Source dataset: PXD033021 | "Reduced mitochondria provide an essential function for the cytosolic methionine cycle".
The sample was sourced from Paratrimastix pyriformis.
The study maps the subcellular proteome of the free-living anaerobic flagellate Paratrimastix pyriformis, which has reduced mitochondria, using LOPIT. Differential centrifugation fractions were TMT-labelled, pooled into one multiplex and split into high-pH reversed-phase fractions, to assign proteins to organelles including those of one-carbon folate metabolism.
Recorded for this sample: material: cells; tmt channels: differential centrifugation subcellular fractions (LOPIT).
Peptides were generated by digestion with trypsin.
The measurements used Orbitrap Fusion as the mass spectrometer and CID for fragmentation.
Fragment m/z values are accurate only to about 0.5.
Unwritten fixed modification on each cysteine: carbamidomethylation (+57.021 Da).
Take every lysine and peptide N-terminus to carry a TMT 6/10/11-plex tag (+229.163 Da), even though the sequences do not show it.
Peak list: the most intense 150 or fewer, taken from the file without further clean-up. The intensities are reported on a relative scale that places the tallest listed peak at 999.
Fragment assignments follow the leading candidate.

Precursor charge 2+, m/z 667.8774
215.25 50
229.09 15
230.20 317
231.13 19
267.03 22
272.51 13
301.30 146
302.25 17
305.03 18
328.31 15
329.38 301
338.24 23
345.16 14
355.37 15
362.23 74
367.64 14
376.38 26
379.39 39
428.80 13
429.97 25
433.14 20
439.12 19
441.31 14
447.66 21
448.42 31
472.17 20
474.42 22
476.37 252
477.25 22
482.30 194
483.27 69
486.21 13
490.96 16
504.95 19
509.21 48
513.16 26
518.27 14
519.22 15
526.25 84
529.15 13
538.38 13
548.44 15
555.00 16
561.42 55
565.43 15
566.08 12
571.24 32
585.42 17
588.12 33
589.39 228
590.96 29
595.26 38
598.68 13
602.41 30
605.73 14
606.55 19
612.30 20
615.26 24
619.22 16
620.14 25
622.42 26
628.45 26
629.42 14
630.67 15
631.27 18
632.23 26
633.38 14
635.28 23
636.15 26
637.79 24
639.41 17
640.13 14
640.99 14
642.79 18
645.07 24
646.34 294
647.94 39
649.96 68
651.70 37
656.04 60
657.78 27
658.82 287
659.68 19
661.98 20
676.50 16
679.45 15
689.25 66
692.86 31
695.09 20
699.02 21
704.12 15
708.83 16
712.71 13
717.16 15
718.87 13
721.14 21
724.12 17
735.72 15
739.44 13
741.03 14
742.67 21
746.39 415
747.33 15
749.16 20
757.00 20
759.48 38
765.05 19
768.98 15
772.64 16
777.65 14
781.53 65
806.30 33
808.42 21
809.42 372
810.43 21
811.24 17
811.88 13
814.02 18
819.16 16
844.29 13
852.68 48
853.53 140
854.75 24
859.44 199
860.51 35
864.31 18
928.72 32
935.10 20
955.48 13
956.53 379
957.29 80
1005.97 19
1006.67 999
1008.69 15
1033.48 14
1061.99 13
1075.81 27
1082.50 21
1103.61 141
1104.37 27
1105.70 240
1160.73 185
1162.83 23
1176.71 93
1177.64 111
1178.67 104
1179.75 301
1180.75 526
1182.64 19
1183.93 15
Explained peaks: a1 301.30, b1 329.38, y3-NH3 362.23, b2 476.37, b2 isotope 477.25, y4-NH3 509.21, y4 526.25, a3 561.42, b3 589.39, b4-H2O 628.45, b4-H2O isotope 629.42, b4 646.34, precursor-H2O²⁺ 658.82, y5 689.25, y6 746.39, y6 isotope 747.33, b5 809.42, b5 isotope 810.43, y7 859.44, y7 isotope 860.51, b6 956.53, y8 1006.67, b7 1103.61, b8 1160.73
Assignment: VFLGYFFGR [99%]
Mods: only the fixed ones
Mass error: +1.2 ppm
Backbone bonds with an ion: 8 of 8
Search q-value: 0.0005
Measured neutral mass: 1333.740 Da
Stretches of unproven order: none